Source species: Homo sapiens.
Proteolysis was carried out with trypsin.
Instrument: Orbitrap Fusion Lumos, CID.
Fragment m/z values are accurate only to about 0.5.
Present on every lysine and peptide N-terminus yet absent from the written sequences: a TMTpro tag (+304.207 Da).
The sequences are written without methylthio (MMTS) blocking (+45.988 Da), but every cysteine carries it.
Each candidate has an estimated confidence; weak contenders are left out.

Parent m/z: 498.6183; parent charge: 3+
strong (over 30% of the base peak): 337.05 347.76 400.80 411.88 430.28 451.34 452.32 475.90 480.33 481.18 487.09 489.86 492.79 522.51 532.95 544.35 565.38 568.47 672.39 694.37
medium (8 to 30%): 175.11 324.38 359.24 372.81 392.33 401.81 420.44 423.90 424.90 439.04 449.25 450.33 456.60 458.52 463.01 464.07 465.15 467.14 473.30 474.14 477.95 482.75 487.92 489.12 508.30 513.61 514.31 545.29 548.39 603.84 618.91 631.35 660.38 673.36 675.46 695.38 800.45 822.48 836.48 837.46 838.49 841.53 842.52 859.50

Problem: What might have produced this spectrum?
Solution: {"FLEQQNAALR": 0.99}

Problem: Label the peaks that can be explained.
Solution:
175.11  y1
337.05  y6++
359.24  y3
400.80  y7++
430.28  y4
475.90  b5++
492.79  precursor-H2O+++
532.95  b6++
544.35  y5
545.29  y5 iso1
565.38  b2
568.47  b7++
603.84  b8++
660.38  b9++
672.39  y6
673.36  y6 iso1
694.37  b3
695.38  b3 iso1
800.45  y7
822.48  b4

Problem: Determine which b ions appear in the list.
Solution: b2, b3, b4, b5, b6, b7, b8 and b9.